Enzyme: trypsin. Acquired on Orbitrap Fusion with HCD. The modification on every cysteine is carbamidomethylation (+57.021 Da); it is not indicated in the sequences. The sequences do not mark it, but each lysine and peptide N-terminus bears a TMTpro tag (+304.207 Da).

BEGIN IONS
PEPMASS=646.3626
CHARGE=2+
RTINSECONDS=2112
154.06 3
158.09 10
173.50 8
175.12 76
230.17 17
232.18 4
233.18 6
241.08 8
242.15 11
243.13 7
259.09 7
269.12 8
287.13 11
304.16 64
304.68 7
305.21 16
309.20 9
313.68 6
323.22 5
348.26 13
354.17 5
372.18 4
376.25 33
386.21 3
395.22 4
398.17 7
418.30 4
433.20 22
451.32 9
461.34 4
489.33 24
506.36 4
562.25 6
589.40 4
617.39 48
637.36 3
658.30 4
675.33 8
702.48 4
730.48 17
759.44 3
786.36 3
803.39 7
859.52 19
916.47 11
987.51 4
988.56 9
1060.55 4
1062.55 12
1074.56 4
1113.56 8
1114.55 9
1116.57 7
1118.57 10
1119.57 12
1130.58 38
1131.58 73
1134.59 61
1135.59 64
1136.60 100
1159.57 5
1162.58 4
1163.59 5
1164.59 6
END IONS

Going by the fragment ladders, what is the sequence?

The precursor at m/z 646.3626, charge 2+, has a neutral mass of 1290.711 Da.

Take water plus a proton (19.018) as the start and read the y series from the C-terminus:
y1 175.12: +156.10 = R
y2 304.16: +129.04 = E
y3 433.20: +129.04 = E
y4 562.25: +129.05 = E
y5 675.33: +113.08 = L/I
y6 803.39: +128.06 = Q
y7 916.47: +113.08 = L/I
Subtract the last y ion from the whole peptide (MH+): 375.25 = A with the terminal +304.21

Start at 1.007 (a proton) and follow the b series from the N-terminus:
b1 376.25: +375.24 = A with the terminal +304.21
b2 489.33: +113.08 = L/I
b3 617.39: +128.06 = Q
b4 730.48: +113.09 = L/I
b5 859.52: +129.04 = E
b6 988.56: +129.04 = E
Remainder from the last b ion to MH+ minus water: 285.15 = possibly E + R, or V + W

The peptide that matches is ALQLEEER, with a calculated mass of 1290.710 Da. The mass differences alone cannot distinguish L from I.

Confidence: 0.99
Identified fragments: y1 175.12; y2 304.16; y3 433.20; y4 562.25; y5 675.33; y6 803.39; y7 916.47; b1 376.25; b2 489.33; b3 617.39; b4 730.48; b5 859.52; b6 988.56; y1-NH3 158.09; y2-NH3 287.13; y5-NH3 658.30; y6-NH3 786.36; a1 348.26; a2 461.34; a3 589.40; a4 702.48; p-H2O^2 637.36; LEE-H2O internal 354.17; LEE internal 372.18; intact tag 305.21